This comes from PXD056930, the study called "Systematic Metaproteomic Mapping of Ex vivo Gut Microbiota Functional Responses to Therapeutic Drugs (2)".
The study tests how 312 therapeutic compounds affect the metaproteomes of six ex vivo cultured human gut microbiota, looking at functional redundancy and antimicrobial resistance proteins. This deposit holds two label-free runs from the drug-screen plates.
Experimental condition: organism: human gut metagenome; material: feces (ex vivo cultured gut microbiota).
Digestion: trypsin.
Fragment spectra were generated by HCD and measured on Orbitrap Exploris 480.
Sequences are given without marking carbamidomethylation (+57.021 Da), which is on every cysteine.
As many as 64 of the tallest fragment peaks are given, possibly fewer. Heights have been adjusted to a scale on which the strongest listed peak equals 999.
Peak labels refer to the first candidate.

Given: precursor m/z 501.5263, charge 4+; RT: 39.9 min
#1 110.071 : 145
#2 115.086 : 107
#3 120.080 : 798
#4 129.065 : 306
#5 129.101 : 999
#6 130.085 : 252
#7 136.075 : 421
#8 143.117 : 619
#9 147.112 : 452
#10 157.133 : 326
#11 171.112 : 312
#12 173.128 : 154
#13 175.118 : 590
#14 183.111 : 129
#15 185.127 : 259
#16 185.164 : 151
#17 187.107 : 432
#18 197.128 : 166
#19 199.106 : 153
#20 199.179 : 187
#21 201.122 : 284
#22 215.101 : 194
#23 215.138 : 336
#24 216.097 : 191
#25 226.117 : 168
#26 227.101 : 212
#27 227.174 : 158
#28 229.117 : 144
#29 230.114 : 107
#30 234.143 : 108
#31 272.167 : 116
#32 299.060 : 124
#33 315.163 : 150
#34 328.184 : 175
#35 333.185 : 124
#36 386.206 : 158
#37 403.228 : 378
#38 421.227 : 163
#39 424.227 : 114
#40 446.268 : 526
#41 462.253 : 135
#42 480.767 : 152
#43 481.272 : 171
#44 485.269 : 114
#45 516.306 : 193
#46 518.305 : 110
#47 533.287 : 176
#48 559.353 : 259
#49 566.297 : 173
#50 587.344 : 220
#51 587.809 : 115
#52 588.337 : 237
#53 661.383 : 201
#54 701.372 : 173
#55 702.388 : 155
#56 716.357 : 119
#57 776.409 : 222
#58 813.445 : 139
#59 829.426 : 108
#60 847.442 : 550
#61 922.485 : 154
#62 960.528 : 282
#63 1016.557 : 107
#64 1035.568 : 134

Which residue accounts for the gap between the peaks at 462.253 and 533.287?
Spacing 71.034 -> alanine (A), residue mass 71.037.

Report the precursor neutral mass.
It comes to 2002.076 Da, via (m/z − 1.00728) × 4.

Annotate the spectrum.
129.101 y1-H2O | 130.085 y1-NH3 | 147.112 y1 | 234.143 y2 | 424.227 y8^2+ | 462.253 y4 | 480.767 y9^2+ | 481.272 y9^2+ 13C | 533.287 y5 | 587.809 y11^2+ | 661.383 y6 | 776.409 y7 | 847.442 y8 | 960.528 y9

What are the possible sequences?
MNKTQLIDVIADKADLSK, 99%
Probably co-isolated: AVTNVAELNALVER/3 at m/z 500.28, with 171.112 b2 | 175.118 y1 | 403.228 y3 | 485.269 b5 | 516.306 y4 | 587.344 y5